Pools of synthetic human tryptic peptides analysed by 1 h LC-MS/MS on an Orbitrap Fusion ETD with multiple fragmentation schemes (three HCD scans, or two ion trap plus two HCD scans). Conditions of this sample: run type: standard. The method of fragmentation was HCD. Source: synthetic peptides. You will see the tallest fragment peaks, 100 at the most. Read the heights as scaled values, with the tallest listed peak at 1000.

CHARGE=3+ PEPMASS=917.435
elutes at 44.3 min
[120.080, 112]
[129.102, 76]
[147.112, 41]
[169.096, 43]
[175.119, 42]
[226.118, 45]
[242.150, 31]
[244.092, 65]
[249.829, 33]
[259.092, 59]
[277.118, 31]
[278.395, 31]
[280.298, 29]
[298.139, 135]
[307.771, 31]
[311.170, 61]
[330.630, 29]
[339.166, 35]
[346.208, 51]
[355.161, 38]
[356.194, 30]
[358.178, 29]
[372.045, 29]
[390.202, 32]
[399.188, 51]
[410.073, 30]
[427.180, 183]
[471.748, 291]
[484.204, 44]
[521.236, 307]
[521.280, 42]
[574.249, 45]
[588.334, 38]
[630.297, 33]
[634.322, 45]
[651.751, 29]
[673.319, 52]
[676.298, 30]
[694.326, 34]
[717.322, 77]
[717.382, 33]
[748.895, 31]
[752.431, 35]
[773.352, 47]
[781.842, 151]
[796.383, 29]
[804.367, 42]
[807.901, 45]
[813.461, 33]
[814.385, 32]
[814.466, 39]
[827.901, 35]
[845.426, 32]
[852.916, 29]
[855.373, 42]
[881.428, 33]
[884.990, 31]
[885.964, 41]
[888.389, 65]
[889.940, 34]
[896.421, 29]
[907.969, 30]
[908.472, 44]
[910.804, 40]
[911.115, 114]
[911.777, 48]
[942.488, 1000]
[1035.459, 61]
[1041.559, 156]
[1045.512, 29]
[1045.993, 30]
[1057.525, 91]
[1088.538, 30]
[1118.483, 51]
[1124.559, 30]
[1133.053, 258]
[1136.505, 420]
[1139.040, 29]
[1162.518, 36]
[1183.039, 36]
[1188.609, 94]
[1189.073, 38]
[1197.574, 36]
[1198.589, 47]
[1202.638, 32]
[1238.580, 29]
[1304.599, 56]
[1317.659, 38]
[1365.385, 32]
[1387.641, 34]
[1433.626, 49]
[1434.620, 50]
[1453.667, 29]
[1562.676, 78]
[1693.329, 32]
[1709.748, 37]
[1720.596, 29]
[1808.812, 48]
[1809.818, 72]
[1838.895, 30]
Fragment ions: y1 = 147.112, y4 = 346.208, y6 = 588.334, y7 = 717.382, y8 = 845.426, y9 = 942.488, y9++ = 471.748, y10 = 1041.559, y10++ = 521.280, y11 = 1188.609, y12 = 1317.659, y15++ = 807.901, b7 = 773.352, b8 = 888.389, b9 = 1035.459, b10 = 1136.505, b12 = 1304.599, b13 = 1433.626, b13++ = 717.322, b14 = 1562.676, b14++ = 781.842, b15 = 1709.748, b15++ = 855.373, b16 = 1808.812, y1-H2O = 129.102, b10-H2O = 1118.483, internal PA = 169.096, internal PQ = 226.118, internal LGA = 242.150, internal EE = 259.092, internal EF = 277.118, internal PAE = 298.139, internal PQE = 355.161, internal TPAE = 399.188, internal PAEE = 427.180, internal PQEE = 484.204, internal PAEEF = 574.249, internal PAEEFV = 673.319, imm(F) = 120.080, b13 M+1 = 1434.620, b16 M+1 = 1809.818
Match: ADIMRGEDFTPAEEFVPQEELGAAK [very high, 99%]
Mods: none; Chemical formula: C120H184N30O42S; Calculated mass: 2749.2905 Da; Observed mass: 2749.283 Da